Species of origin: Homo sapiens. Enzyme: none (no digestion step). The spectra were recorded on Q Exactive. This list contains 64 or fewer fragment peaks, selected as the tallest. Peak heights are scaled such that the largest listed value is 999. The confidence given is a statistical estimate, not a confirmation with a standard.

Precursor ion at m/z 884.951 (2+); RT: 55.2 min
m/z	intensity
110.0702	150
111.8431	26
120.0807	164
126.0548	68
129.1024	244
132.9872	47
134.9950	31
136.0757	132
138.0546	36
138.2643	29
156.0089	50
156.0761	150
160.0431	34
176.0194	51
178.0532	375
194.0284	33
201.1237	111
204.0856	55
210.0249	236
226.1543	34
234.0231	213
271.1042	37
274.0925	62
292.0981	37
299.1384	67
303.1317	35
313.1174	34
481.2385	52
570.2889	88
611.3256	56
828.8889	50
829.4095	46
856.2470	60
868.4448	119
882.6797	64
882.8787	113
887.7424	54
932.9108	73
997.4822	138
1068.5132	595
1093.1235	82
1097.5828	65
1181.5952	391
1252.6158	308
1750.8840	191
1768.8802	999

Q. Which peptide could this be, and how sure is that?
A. LSNTTAIAEAWARLDH
How sure: 0.99
Also possible: n/a

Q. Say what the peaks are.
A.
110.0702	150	H immonium
111.8431	26	?
120.0807	164	?
126.0548	68	?
129.1024	244	?
132.9872	47	?
134.9950	31	?
136.0757	132	?
138.0546	36	?
138.2643	29	?
156.0089	50	?
156.0761	150	y1
160.0431	34	?
176.0194	51	?
178.0532	375	?
194.0284	33	?
201.1237	111	b2
204.0856	55	?
210.0249	236	?
226.1543	34	?
234.0231	213	?
271.1042	37	y2
274.0925	62	?
292.0981	37	?
299.1384	67	?
303.1317	35	int(SNT)
313.1174	34	?
481.2385	52	?
570.2889	88	b6-H2O
611.3256	56	y5
828.8889	50	?
829.4095	46	?
856.2470	60	?
868.4448	119	y7
882.6797	64	?
882.8787	113	?
887.7424	54	?
932.9108	73	?
997.4822	138	y8
1068.5132	595	y9
1093.1235	82	?
1097.5828	65	?
1181.5952	391	y10
1252.6158	308	?
1750.8840	191	?
1768.8802	999	?